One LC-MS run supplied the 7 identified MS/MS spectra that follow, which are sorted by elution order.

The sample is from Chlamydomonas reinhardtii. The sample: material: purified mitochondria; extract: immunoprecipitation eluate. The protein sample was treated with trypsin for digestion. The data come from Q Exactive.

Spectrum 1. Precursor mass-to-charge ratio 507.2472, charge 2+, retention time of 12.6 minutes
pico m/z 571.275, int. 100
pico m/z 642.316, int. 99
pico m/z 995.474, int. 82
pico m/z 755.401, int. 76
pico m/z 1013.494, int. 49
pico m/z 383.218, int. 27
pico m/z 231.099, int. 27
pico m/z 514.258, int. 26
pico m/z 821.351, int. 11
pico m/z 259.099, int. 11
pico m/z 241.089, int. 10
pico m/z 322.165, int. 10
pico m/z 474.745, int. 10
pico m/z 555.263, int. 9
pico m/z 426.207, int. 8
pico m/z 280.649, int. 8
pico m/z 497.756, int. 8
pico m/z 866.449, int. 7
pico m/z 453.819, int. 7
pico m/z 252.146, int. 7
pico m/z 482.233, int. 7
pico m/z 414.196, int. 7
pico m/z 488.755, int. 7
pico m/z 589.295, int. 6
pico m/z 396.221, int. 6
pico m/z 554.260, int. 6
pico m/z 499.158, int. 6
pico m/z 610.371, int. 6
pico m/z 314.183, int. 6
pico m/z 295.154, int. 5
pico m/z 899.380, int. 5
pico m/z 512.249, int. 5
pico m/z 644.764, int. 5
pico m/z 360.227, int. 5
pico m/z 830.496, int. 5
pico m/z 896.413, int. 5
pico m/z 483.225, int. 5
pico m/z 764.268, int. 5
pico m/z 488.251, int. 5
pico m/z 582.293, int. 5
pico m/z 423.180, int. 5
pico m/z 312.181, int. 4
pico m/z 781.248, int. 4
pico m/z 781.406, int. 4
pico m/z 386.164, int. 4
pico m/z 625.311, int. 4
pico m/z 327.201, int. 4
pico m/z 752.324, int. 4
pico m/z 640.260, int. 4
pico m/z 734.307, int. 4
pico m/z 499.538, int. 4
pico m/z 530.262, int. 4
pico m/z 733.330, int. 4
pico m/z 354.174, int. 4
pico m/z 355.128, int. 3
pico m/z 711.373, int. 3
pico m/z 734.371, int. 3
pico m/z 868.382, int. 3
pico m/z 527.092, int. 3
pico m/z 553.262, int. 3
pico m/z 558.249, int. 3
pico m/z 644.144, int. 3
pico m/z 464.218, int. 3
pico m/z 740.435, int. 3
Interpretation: EELAGMAHR
Est. probability: 0.99
Molecular formula: C41H68N14O14S
Precursor error: +3.8 ppm
Share of listed intensity explained: 54%
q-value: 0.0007
Organism: Chlamydomonas reinhardtii
Residues the ladder does not order: H8-R9
Peak annotations:
| m/z | ion |
|---|---|
| 312.181 | y2 |
| 383.218 | y3 |
| 514.258 | y4 |
| 571.275 | y5 |
| 642.316 | y6 |
| 755.401 | y7 |
| 295.154 | y2-NH3 |
| 554.260 | y5-NH3 |
| 482.233 | b5-H2O |
| 231.099 | a2 |
| 1013.494 | prec |

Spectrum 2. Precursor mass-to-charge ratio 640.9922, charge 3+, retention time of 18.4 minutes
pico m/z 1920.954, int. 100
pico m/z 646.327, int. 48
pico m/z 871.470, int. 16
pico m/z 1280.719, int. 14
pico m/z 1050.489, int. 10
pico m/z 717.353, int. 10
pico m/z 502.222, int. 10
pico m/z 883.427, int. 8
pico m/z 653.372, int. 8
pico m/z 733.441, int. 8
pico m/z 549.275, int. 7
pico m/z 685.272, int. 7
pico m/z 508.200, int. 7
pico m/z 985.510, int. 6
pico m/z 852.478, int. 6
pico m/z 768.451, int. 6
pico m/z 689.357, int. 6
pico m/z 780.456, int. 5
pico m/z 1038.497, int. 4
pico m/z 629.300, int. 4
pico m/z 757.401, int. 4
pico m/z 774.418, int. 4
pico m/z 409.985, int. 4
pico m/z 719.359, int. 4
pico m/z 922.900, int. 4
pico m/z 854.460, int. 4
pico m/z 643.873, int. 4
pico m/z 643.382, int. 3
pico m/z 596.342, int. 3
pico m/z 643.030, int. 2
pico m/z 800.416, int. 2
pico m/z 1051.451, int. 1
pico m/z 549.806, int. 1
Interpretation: RTGETTAFGEPKPGPYGR
Est. probability: 0.90
Molecular formula: C84H129N25O27
Precursor error: +3.0 ppm
Share of listed intensity explained: 65%
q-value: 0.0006
Organism: Chlamydomonas reinhardtii
Residues the ladder does not order: R1-T6, F8-E10, K12-P13, G14-R18
Peak annotations:
| m/z | ion |
|---|---|
| 549.275 | y5 |
| 774.418 | y7 |
| 871.470 | y8 |
| 646.327 | b6 |
| 717.353 | b7 |
| 1050.489 | b10 |
| 757.401 | y7-NH3 |
| 854.460 | y8-NH3 |
| 629.300 | b6-NH3 |
| 689.357 | a7 |
| 1920.954 | prec |

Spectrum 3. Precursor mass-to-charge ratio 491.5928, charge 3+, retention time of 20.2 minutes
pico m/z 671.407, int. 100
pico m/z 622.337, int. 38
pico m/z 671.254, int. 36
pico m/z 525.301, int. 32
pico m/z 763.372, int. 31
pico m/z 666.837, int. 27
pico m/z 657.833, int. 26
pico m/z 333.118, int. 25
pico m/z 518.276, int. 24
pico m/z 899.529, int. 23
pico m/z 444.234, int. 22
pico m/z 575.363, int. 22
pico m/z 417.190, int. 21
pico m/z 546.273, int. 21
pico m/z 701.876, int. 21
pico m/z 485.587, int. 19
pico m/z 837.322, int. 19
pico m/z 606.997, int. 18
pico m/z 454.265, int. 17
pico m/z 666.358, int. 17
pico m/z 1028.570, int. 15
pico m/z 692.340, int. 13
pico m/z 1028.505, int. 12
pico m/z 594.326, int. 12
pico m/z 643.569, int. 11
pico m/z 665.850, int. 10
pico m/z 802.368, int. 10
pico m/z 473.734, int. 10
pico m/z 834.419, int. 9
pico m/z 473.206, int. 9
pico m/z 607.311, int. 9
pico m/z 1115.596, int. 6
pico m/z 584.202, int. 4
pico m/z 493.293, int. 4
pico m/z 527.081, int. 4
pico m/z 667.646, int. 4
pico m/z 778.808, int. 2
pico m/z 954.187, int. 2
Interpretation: AASQSEDLPDLKAK
Est. probability: 0.90
Molecular formula: C62H105N17O24
Precursor error: +3.2 ppm
Share of listed intensity explained: 40%
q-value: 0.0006
Organism: Chlamydomonas reinhardtii
Residues the ladder does not order: D7-L8, P9-K14
Peak annotations:
| m/z | ion |
|---|---|
| 671.407 | y6 |
| 899.529 | y8 |
| 1028.570 | y9 |
| 1115.596 | y10 |
| 622.337 | y11^2 |
| 665.850 | y12^2 |
| 444.234 | y12^3 |
| 802.368 | b8 |
| 671.254 | b7-H2O |
| 485.587 | prec-H2O^3 |

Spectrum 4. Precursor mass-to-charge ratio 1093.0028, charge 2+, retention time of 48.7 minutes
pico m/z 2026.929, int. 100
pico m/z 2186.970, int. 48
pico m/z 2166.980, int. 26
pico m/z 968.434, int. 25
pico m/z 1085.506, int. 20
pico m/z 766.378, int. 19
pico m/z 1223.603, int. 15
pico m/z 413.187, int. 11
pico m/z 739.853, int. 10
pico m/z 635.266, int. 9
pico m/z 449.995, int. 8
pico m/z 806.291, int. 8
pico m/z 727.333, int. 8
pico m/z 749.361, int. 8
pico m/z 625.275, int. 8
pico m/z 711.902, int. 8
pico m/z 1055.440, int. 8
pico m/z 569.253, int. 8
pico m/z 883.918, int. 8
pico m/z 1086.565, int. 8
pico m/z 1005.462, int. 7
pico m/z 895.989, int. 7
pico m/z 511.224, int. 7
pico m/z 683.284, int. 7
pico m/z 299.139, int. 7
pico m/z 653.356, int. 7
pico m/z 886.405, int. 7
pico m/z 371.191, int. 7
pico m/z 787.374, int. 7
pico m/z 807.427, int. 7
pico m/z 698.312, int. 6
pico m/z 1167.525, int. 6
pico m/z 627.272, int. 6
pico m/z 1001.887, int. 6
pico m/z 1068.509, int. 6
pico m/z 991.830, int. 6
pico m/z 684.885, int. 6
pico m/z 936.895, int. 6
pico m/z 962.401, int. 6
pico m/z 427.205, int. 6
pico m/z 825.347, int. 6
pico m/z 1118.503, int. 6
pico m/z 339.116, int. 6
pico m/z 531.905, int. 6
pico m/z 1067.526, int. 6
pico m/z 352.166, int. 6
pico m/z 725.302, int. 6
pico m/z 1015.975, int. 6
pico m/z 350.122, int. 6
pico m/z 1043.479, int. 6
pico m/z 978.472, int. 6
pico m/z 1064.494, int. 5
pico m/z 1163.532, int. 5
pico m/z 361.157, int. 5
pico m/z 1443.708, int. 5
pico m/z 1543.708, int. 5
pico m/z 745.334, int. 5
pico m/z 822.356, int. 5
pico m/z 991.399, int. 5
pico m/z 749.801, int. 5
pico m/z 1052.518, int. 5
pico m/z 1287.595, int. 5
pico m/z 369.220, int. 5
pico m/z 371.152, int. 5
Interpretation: GTPGGSWTSMGVVSDGSYGVQR
Est. probability: 0.90
Molecular formula: C92H141N27O33S
Precursor error: +0.2 ppm
Share of listed intensity explained: 34%
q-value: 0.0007
Residues the ladder does not order: P3-M10, G11-V12, S14-D15, G16-R22
Peak annotations:
| m/z | ion |
|---|---|
| 766.378 | y7 |
| 968.434 | y9 |
| 1067.526 | y10 |
| 1223.603 | y12 |
| 2026.929 | y20 |
| 1064.494 | y21^2 |
| 962.401 | b10 |
| 1118.503 | b12 |
| 749.361 | y7-NH3 |
| 1005.462 | y20-NH3^2 |
| 352.166 | b5-H2O |
| 625.275 | b7-H2O |

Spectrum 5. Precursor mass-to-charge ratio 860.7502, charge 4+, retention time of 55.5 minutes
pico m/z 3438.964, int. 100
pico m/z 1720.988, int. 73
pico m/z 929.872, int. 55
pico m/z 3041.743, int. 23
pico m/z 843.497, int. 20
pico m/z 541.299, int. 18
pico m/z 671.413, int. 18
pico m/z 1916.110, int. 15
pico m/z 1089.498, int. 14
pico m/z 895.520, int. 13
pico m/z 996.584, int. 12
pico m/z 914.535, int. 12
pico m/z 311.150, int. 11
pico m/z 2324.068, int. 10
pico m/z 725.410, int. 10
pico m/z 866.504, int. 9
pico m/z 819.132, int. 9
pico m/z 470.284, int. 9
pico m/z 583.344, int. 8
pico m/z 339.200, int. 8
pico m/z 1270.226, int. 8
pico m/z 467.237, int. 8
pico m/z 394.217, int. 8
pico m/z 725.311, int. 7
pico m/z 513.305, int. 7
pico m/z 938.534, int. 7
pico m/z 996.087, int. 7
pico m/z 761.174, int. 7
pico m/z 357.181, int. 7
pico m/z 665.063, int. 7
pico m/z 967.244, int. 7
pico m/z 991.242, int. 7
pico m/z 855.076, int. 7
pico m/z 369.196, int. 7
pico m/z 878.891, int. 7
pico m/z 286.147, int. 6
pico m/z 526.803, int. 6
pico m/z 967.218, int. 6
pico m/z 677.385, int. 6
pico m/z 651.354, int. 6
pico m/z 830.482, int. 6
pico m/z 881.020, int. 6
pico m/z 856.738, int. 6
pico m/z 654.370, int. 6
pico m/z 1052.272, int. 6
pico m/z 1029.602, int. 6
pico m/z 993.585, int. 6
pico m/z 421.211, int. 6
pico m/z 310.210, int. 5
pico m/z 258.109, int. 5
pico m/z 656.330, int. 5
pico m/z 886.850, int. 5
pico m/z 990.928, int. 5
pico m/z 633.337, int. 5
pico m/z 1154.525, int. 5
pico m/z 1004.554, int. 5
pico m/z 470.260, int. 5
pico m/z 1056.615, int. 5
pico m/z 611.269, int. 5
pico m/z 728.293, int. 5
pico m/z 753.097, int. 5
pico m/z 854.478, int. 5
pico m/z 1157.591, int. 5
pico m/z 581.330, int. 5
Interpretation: ADVLAAIAGGVKPGSAAAAKPAATKPVAAATAPAAATLK
Est. probability: 0.90
Molecular formula: C153H263N43O46
Precursor error: +4.5 ppm
Share of listed intensity explained: 37%
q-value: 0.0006
Residues the ladder does not order: A1-V3, G10-V11, K12-A17, A18-K20, P21-V27, T31-A32, P33-K39
Peak annotations:
| m/z | ion |
|---|---|
| 671.413 | y7 |
| 843.497 | y9 |
| 914.535 | y10 |
| 1056.615 | y12 |
| 1720.988 | y19 |
| 996.087 | y22^2 |
| 886.850 | y30^3 |
| 967.218 | y33^3 |
| 3041.743 | y35 |
| 1052.272 | y36^3 |
| 470.260 | b5 |
| 541.299 | b6 |
| 654.370 | b7 |
| 725.410 | b8 |
| 938.534 | b11 |
| 819.132 | b28^3 |
| 866.504 | b30^3 |
| 513.305 | a6 |
| 339.200 | int(PVAA) |
| 996.584 | y22^2 M+1 |

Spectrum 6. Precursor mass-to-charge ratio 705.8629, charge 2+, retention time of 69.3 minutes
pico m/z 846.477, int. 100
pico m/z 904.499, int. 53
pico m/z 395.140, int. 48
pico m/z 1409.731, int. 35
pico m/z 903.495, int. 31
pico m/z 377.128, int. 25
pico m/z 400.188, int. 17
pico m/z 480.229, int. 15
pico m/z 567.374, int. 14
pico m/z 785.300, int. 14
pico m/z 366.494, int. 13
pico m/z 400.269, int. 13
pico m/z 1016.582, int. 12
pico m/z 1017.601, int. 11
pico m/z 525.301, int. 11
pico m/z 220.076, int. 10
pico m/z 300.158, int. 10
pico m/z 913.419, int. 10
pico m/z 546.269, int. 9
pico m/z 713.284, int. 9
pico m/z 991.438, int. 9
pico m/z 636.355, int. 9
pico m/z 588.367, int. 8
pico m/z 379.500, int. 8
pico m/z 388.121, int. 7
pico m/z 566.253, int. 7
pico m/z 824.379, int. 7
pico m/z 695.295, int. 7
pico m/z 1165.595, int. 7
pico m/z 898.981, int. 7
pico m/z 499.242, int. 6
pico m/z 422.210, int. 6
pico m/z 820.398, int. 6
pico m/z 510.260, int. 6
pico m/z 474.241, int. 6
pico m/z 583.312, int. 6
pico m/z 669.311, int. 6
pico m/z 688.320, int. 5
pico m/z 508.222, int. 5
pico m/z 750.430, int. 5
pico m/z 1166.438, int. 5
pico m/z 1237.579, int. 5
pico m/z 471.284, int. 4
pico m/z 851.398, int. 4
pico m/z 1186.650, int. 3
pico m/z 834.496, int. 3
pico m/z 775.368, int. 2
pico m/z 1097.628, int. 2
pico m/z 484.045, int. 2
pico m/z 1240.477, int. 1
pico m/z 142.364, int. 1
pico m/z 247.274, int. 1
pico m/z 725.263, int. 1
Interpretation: C[Carbamidomethyl]SFLGPLYNLAR
Est. probability: 0.90
Molecular formula: C64H99N17O17S
Precursor error: -0.9 ppm
Share of listed intensity explained: 39%
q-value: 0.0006
Organism: Chlamydomonas reinhardtii
Residues the ladder does not order: C1-F3, P6-L7, Y8-R12
Peak annotations:
| m/z | ion |
|---|---|
| 636.355 | y5 |
| 846.477 | y7 |
| 903.495 | y8 |
| 1016.582 | y9 |
| 395.140 | b3 |
| 508.222 | b4 |
| 775.368 | b7 |
| 377.128 | b3-H2O |
| 220.076 | a2 |

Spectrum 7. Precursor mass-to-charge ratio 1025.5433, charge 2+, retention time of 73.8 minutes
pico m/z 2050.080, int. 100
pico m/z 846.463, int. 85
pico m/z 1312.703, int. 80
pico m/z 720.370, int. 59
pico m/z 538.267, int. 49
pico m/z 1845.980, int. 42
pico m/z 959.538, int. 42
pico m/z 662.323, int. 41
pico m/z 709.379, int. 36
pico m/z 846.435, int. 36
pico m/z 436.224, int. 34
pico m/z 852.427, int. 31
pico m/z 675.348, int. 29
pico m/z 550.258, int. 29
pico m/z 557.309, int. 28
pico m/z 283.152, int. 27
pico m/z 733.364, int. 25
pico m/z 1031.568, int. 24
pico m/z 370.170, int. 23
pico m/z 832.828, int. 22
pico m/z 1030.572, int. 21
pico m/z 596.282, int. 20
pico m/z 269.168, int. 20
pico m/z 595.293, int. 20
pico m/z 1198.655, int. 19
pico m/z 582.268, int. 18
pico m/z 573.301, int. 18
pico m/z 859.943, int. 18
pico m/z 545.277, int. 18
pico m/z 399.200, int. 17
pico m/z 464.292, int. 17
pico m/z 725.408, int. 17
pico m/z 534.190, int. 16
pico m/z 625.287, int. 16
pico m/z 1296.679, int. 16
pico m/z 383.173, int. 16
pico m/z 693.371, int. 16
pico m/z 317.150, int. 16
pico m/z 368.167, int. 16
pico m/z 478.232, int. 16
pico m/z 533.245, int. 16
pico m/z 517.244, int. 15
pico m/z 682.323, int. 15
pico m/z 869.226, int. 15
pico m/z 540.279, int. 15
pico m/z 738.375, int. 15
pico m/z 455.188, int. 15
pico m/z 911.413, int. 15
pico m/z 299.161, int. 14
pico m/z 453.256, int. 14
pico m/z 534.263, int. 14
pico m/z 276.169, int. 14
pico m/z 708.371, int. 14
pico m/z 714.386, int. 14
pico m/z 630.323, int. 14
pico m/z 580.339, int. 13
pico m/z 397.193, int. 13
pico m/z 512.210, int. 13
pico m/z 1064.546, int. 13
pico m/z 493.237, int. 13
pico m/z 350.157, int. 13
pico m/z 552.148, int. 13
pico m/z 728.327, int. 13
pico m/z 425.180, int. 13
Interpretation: GFYLGSIGGPAAILAQNC[Carbamidomethyl]IK
Est. probability: 0.98
Molecular formula: C93H148N24O26S
Precursor error: +0.2 ppm
Share of listed intensity explained: 45%
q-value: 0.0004
Organism: Chlamydomonas reinhardtii
Residues the ladder does not order: G1-F2, L4-G5, P10-A11, N17-K20
Peak annotations:
| m/z | ion |
|---|---|
| 534.263 | y4 |
| 662.323 | y5 |
| 733.364 | y6 |
| 846.463 | y7 |
| 959.538 | y8 |
| 1030.572 | y9 |
| 1198.655 | y11 |
| 1312.703 | y13 |
| 1845.980 | y18 |
| 368.167 | b3 |
| 538.267 | b5 |
| 625.287 | b6 |
| 738.375 | b7 |
| 852.427 | b9 |
| 517.244 | y4-NH3 |
| 720.370 | b7-H2O |
| 2050.080 | prec |
| 1031.568 | y9 M+1 |